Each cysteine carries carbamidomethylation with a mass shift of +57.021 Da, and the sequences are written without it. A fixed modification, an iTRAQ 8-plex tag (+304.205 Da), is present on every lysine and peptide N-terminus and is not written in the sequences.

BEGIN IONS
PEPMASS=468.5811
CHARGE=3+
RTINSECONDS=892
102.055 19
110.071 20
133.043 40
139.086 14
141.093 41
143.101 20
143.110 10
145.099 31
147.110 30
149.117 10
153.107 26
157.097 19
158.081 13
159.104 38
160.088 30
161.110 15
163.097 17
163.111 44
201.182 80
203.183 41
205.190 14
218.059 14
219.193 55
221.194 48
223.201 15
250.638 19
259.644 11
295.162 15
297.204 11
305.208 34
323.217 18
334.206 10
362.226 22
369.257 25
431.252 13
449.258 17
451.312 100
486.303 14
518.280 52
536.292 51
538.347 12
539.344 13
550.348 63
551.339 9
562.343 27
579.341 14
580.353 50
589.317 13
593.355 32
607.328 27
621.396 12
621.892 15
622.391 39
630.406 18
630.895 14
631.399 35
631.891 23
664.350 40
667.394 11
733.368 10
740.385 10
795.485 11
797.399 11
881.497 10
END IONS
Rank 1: GSSAGCEK 0.99
Chemical formula: C43[13C]14H98N16[15N]2O20S; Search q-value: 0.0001; Precursor neutral mass: 1402.721 Da; Termini: one end was not made by the enzyme
Fragment matches: y1 = 451.31; y2 = 580.35; y3 = 740.39; y4 = 797.40; b1 = 362.23; b2 = 449.26; b3 = 536.29; b4 = 607.33; b5 = 664.35; y2-H2O = 562.34; b2-H2O = 431.25; b3-H2O = 518.28; b4-H2O = 589.32; imm. E = 102.06; imm. C(cam) = 133.04; tag ion = 305.21

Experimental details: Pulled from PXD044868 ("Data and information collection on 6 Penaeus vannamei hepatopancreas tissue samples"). Species of origin: Penaeus vannamei. Sample details: material: hepatopancreas; treatment: white spot syndrome virus infection; time: 12 h post infection. Cleaved with trypsin. The data come from Q Exactive HF.